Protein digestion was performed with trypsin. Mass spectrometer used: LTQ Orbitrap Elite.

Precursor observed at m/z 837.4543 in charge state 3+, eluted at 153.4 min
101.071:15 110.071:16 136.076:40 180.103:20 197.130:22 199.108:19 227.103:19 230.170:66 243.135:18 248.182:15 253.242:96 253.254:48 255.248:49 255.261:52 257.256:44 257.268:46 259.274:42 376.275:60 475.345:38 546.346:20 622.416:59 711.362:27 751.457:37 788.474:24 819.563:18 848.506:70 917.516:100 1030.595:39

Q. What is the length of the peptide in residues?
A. Its length is 17 residues.

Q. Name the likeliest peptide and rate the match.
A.
1) TSK(tmt)LEELLM(ox)QDEPEFVK(tmt) (confidence 0.99)

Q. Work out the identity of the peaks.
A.
y1	376.275
y2	475.345
y3	622.416
y4	751.457
y5	848.506
b3	546.346
b5	788.474
b6	917.516
b7	1030.595
immonium Q	101.071
whole tag	230.170